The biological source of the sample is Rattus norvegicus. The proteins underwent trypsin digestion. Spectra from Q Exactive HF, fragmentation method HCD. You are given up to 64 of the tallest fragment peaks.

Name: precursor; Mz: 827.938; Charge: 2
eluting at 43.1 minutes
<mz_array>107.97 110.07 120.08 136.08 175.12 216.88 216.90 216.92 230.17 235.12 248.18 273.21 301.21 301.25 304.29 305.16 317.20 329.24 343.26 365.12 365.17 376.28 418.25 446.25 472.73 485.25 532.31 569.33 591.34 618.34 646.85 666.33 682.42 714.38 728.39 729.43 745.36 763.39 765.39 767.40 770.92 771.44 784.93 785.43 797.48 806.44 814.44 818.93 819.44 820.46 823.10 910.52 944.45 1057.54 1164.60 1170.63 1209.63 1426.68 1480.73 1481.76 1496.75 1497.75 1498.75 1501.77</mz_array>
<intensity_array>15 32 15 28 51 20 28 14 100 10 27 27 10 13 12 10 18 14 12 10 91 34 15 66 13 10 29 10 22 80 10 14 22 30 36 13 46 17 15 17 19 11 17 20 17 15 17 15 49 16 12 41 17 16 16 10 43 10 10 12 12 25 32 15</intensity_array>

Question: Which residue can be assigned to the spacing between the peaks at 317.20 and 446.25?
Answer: The distance between the peaks is 129.05, which fits the residue mass of glutamate (E), 129.04.

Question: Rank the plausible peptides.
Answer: {"[TMT6plex]-SEPSDQALIYFR": "99%"}

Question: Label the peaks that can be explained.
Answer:
ion	m/z
y1	175.12
y3	485.25
y7	910.52
y10	1209.63
b1	317.20
b2	446.25
b5	745.36
b7	944.45
b8	1057.54
b9	1170.63
y2-NH3	305.16
a2	418.25
parent-H2O(2+)	818.93
Imm-F	120.08
Imm-Y	136.08
tag ion	230.17

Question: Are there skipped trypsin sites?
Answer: None.